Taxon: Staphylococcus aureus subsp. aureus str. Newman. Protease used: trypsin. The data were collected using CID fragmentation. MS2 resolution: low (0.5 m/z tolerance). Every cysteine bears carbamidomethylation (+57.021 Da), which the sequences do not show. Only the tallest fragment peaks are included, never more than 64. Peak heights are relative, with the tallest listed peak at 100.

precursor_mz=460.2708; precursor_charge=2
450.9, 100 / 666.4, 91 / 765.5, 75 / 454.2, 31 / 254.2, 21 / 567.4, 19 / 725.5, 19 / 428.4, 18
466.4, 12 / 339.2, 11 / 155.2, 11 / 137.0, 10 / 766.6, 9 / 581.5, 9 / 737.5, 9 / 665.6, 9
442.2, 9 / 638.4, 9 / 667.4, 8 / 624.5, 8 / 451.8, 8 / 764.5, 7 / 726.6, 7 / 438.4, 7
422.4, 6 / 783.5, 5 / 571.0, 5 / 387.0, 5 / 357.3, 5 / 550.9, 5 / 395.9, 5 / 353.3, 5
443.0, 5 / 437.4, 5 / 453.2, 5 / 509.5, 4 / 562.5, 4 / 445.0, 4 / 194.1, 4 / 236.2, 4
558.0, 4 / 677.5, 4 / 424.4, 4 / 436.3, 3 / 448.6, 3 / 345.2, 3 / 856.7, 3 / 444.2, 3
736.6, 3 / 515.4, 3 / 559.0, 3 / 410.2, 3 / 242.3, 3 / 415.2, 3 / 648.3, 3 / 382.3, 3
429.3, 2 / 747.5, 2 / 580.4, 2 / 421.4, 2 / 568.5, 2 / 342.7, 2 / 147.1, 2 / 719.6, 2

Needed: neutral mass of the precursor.
Applying (m/z − 1.00728) × 2 yields 918.527 Da.

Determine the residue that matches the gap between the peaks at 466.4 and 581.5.
Delta = 115.1; match: aspartate (D) (residue mass 115.0).

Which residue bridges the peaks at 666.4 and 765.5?
Taking the difference yields 99.1, in agreement with valine (V), residue mass 99.1.

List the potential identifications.
R[+10.0083]GDDLVVK[+8.0142]
Probability: 99%

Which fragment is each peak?
155.2 y1 | 236.2 y2-H2O | 254.2 y2 | 339.2 b3 | 353.3 y3 | 436.3 b4-H2O | 450.9 precursor-H2O++ | 454.2 b4 | 466.4 y4 | 567.4 b5 | 568.5 b5 iso1 | 581.5 y5 | 638.4 a6 | 648.3 b6-H2O | 666.4 b6 | 667.4 b6 iso1 | 737.5 a7 | 747.5 b7-H2O | 765.5 b7 | 766.6 b7 iso1

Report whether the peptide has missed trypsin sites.
No missed sites.